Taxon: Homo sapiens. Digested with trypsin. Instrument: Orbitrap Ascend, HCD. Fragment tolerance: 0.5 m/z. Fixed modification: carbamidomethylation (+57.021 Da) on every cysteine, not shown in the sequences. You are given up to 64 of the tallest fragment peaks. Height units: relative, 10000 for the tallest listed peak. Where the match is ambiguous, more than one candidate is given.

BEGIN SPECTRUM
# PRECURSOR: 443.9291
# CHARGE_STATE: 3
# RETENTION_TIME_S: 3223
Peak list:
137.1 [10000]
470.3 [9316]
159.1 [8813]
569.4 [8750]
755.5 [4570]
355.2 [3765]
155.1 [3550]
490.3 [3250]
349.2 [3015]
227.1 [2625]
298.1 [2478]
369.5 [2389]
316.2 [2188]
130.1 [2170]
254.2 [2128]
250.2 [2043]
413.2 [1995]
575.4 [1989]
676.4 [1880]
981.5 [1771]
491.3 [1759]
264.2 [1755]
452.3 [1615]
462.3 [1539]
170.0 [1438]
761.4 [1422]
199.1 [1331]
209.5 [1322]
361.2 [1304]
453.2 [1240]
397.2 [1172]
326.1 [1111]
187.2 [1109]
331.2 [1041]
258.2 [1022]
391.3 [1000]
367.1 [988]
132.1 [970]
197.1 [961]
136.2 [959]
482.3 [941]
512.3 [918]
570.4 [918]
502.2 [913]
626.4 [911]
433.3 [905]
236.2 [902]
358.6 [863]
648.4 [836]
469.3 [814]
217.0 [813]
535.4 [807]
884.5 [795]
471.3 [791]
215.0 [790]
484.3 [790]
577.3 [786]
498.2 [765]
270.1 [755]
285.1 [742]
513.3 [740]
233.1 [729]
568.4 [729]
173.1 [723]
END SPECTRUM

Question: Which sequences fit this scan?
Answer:
1. LK(+8)VPEWVDTVK(+8) | 99%

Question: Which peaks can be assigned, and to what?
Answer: 155.1 -> y1 | 254.2 -> y2 | 355.2 -> y3 | 470.3 -> y4 | 569.4 -> y5 | 285.1 -> y5++ | 755.5 -> y6 | 884.5 -> y7 | 981.5 -> y8 | 250.2 -> b2 | 349.2 -> b3 | 575.4 -> b5 | 761.4 -> b6 | 137.1 -> y1-H2O | 236.2 -> y2-H2O | 452.3 -> y4-H2O | 233.1 -> b2-NH3 | 331.2 -> b3-H2O | 159.1 -> Imm-W | 471.3 -> y4 13C | 570.4 -> y5 13C

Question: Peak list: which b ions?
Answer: b2, b3, b5 and b6.